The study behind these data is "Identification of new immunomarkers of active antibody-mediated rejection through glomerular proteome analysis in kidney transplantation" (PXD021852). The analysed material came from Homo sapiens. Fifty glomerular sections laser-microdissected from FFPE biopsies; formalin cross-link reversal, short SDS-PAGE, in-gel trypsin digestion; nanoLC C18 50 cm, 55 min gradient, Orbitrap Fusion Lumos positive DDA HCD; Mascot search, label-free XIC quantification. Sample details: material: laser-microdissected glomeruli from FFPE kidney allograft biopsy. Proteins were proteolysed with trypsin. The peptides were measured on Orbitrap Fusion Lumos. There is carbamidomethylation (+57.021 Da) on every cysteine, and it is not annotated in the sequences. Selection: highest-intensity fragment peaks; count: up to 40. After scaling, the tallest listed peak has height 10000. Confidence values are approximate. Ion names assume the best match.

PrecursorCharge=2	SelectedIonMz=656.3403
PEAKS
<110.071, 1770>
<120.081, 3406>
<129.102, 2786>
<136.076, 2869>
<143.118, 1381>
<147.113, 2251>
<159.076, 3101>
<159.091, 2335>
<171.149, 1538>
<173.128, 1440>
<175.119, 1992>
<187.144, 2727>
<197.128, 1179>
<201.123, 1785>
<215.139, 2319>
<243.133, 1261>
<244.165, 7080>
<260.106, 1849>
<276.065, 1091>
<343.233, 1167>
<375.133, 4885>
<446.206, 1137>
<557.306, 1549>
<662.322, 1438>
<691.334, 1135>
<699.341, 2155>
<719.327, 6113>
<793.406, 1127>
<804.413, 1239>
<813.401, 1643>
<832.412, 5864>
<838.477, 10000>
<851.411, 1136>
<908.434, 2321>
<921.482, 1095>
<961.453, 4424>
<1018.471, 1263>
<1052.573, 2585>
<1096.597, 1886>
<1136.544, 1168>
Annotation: y1+ +R (175.119), y7+ (838.477), y9+ +DV (1052.573), b2+ +VC (260.106), b3+ +D (375.133)
Candidates: {"VCDVPLDQLPR": "90%"}
Modified residues: only the fixed ones
Error: +0.6 ppm
Share of listed intensity explained: 21%
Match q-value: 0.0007